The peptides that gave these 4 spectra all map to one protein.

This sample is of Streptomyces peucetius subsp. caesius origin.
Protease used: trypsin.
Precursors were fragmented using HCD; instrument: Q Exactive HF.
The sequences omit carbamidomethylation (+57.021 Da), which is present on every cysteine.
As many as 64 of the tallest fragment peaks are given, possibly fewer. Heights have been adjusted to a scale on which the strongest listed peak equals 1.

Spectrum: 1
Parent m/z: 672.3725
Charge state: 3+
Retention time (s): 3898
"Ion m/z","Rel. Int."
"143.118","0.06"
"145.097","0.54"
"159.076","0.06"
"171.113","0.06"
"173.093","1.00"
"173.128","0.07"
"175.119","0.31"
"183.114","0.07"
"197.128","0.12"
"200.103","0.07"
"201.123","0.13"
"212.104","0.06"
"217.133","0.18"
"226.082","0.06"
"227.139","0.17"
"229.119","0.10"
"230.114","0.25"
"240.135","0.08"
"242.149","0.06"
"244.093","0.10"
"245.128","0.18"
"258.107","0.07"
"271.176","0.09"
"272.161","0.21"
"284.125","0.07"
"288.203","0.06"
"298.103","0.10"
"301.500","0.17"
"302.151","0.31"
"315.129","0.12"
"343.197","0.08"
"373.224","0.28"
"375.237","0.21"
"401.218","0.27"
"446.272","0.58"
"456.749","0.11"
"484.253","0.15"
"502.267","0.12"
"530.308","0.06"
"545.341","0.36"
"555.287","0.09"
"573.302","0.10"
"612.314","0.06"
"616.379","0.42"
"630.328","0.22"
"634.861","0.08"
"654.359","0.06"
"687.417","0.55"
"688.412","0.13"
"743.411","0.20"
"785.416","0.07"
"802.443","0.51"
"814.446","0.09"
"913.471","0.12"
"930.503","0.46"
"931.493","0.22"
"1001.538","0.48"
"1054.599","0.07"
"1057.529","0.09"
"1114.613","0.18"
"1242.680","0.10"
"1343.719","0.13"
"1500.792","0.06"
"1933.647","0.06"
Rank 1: TAVPFGVTQLAQDAAVASLR
ID confidence: very strong, 99%
Peak labels: 143.118 internal-AV-CO, 145.097 a2, 159.076 internal-AS, 171.113 internal-AV, 173.093 b2, 173.128 internal-VT-CO, 175.119 y1, 183.114 internal-VT-H2O, 197.128 internal-VP, 200.103 internal-AQ, 201.123 internal-VT, 212.104 internal-TQ-H2O, 217.133 internal-PF-CO, 230.114 internal-TQ, 242.149 internal-QL, 244.093 internal-QD, 245.128 internal-PF, 258.107 internal-DAA, 271.176 y2-NH3, 272.161 b3, 288.203 y2, 302.151 internal-PFG, 315.129 internal-AQD, 343.197 internal-TQL, 375.237 y3, 401.218 internal-VPFG, 446.272 y4, 456.749 y9-H2O^2+, 502.267 internal-PFGVT, 545.341 y5, 555.287 b6-H2O, 573.302 b6, 616.379 y6, 630.328 internal-PFGVTQ, 654.359 b7-H2O, 687.417 y7, 785.416 y8-NH3, 802.443 y8, 913.471 y9-NH3, 930.503 y9, 1001.538 y10, 1114.613 y11, 1242.680 y12, 1343.719 y13

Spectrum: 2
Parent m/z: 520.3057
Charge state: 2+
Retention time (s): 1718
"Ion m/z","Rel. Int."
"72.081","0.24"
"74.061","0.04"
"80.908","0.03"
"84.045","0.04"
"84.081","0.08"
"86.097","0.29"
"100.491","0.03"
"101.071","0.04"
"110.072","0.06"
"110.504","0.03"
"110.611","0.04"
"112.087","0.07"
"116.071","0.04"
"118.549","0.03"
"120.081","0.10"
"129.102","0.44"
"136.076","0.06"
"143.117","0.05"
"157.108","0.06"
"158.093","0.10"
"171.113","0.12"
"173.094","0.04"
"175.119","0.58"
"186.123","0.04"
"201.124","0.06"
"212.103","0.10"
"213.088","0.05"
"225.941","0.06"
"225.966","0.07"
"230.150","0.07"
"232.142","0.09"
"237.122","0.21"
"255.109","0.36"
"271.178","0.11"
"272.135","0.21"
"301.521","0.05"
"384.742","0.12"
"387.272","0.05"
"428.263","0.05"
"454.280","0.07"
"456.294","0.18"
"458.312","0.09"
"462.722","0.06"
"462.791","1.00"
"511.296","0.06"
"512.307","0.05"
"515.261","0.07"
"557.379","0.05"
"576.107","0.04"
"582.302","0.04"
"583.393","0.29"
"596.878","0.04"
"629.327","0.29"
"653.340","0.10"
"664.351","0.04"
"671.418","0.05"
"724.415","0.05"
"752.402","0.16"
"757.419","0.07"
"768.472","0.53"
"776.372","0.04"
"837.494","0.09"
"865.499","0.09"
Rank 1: DRPNVAVLR
ID confidence: very strong, 99%
Peak labels: 72.081 immonium V, 86.097 immonium L/I, 112.087 immonium R-NH3, 143.117 internal-VA-CO, 157.108 y1-H2O, 158.093 y1-NH3, 171.113 internal-VA, 175.119 y1, 212.103 internal-PN, 255.109 b2-NH3, 271.178 y2-NH3, 272.135 b2, 384.742 y7^2+, 387.272 y3, 454.280 y8-NH3^2+, 458.312 y4, 462.791 y8^2+, 511.296 parent-H2O^2+, 557.379 y5, 582.302 b5, 653.340 b6, 671.418 y6, 724.415 a7, 752.402 b7, 768.472 y7, 837.494 a8, 865.499 b8

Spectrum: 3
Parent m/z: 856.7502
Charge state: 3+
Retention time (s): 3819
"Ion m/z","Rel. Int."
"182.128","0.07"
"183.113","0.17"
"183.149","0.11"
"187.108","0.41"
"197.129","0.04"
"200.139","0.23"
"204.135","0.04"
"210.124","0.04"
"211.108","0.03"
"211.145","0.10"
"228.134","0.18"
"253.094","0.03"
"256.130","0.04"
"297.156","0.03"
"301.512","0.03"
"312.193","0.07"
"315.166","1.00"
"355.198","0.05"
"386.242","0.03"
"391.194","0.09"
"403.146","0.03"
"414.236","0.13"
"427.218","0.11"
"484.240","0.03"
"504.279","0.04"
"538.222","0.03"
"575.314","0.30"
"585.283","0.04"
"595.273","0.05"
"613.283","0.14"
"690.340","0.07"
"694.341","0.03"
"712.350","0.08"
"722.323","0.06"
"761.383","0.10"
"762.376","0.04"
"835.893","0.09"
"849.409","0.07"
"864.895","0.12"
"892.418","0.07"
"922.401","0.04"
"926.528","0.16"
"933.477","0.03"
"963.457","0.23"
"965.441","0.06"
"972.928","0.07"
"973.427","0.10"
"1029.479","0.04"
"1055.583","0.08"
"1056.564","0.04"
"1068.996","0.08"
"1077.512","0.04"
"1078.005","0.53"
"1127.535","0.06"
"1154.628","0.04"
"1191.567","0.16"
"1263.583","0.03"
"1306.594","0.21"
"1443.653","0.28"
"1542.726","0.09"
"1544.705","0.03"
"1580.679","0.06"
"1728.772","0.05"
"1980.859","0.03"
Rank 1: SVQVPLTDGEVHDLDAMADAITDR
ID confidence: very strong, 99%
Peak labels: 183.149 internal-PL-CO, 187.108 b2, 197.129 internal-VP, 200.139 internal-VQ-CO, 211.145 internal-PL, 228.134 internal-VQ, 253.094 internal-HD, 297.156 b3-H2O, 312.193 internal-PLT, 315.166 b3, 386.242 a4, 391.194 y3, 403.146 internal-TDGE, 414.236 b4, 427.218 internal-PLTD, 484.240 internal-PLTDG, 504.279 y4, 575.314 y5, 613.283 internal-PLTDGE, 690.340 y6, 722.323 y13^2+, 761.383 y7, 864.895 y16^2+, 892.418 y8, 922.401 y17^2+, 963.457 y9, 972.928 y18^2+, 973.427 y18^2+ M+1, 1029.479 y19^2+, 1068.996 y20-H2O^2+, 1078.005 y20^2+, 1127.535 y21^2+, 1191.567 y11, 1306.594 y12, 1443.653 y13, 1542.726 y14, 1728.772 y16

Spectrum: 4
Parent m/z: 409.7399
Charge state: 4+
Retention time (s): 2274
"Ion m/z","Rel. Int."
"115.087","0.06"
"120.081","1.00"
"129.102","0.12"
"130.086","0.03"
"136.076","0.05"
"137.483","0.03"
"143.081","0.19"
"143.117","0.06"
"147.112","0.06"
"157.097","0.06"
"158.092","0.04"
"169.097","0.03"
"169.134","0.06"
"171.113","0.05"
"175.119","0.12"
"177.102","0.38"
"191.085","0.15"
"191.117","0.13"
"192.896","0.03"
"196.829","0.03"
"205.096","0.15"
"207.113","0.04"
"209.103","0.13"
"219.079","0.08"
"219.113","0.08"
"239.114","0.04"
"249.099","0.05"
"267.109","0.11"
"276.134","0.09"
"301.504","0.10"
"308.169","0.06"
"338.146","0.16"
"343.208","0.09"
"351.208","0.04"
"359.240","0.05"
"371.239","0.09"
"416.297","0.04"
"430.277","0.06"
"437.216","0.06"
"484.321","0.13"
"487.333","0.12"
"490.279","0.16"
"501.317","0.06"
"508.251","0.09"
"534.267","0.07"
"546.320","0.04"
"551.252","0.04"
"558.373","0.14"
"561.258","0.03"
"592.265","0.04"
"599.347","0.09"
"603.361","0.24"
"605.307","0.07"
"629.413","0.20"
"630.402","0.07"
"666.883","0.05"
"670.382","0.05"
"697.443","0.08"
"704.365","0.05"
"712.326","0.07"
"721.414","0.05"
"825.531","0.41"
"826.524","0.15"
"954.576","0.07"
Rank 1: VGFAVAHEPVAAALRK
ID confidence: very strong, 99%
Peak labels: 120.081 immonium F, 129.102 a2, 130.086 y1-NH3, 147.112 y1, 157.097 b2, 276.134 internal-GFA, 308.169 internal-VAH, 338.146 internal-AHE, 416.297 y3, 437.216 internal-VAHE, 487.333 y4, 546.320 y10^2+, 558.373 y5, 629.413 y6, 666.883 y13^2+, 825.531 y8, 954.576 y9

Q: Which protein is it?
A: Aromatic amino acid aminotransferase (hisC, A0ABY6I8B5).

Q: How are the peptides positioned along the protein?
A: SVQVPLTDGEVHDLDAMADAITDR (129-152), DRPNVAVLR (211-219), VGFAVAHEPVAAALRK (232-247), TAVPFGVTQLAQDAAVASLR (248-267).

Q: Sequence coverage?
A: Sequence coverage: 69/359 residues, 19%.